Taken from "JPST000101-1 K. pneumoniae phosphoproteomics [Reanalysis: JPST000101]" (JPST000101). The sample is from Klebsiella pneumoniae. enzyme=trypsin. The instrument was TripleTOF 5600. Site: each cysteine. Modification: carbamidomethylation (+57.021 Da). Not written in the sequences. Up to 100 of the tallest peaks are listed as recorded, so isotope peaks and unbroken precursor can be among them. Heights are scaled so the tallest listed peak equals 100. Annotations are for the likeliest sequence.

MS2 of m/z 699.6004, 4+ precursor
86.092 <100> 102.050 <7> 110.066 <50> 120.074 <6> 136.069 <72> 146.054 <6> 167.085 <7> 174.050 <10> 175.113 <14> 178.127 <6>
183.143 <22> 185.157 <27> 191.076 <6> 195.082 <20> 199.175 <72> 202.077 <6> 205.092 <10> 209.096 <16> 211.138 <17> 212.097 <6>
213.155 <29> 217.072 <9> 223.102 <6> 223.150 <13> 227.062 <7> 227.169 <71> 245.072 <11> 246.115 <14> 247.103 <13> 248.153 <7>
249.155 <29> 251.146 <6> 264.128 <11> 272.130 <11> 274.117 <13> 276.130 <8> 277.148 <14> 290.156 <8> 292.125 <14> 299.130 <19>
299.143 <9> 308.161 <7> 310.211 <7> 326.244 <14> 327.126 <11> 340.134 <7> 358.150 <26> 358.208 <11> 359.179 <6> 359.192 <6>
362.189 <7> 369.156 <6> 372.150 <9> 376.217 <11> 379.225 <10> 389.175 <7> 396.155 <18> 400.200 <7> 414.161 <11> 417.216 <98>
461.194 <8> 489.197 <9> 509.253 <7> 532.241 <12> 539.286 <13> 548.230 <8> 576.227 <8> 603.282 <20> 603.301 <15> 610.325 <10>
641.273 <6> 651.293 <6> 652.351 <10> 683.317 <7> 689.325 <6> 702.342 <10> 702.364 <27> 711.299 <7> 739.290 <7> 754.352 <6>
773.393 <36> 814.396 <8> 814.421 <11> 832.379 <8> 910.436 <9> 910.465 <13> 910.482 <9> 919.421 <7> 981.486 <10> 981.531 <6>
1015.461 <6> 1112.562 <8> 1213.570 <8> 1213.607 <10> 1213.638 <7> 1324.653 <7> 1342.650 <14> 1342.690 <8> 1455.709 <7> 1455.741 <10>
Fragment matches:
272.130 y2-NH3
326.244 b3
400.200 y4-NH3
417.216 y4
532.241 y5
603.282 y6
702.364 y7
773.393 y8
910.436 y9
981.486 y10
1213.570 y12
1455.709 y14
Proposed sequence: ILVLYYSMYGHIETMAHAVADGANR 90%
Mods: none; Formula: C125H191N33O36S2; Measured neutral mass: 2794.372 Da; Residues whose order the peaks leave open: I1-V3, L4-H11, I12-E13, T14-M15, G22-R25